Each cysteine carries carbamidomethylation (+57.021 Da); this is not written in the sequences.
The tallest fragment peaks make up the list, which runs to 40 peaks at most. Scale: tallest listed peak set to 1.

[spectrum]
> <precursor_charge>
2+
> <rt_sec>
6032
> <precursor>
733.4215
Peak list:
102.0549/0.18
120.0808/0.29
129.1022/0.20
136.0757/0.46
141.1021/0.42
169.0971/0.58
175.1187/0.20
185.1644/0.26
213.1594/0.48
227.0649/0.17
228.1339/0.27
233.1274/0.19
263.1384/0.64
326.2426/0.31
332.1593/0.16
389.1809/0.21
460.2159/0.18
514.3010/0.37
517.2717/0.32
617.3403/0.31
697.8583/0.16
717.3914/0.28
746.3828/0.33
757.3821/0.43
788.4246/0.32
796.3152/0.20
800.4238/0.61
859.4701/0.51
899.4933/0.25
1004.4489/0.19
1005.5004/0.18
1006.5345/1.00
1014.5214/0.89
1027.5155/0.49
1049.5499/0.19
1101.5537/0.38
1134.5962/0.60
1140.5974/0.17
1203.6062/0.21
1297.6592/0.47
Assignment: VILIGNVGADPEIR - fairly high, 90%
Modified residues: none
Precursor mass error: -1.1 ppm
Intensity explained: 21%
Bonds covered: 6 of 13
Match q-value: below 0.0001
Stretches of unproven order: V1-I2, G5-V7, G8-D10, P11-I13
Matched peaks: 102.0549 -> Imm-E, 175.1187 -> y1+, 185.1644 -> a2+, 213.1594 -> b2+, 326.2426 -> b3+, 514.3010 -> y4+, 757.3821 -> y7+, 1027.5155 -> y10+, 1140.5974 -> y11+
Further peaks fit a co-eluting peptide: SM(ox)MTTDLVTVSPEATVAEAAR, charge 3, m/z 732.69; its peaks: 517.2717 -> y5+, 717.3914 -> y7+, 788.4246 -> y8+, 796.3152 -> b7+, 1014.5214 -> y10+, 1101.5537 -> y11+

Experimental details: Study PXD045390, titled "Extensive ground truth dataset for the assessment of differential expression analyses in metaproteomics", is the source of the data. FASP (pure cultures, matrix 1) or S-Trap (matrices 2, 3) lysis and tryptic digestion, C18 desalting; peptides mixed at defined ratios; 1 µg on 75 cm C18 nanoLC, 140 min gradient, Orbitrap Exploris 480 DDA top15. The digestion used trypsin. Spectra were recorded on Orbitrap Exploris 480 using HCD fragmentation.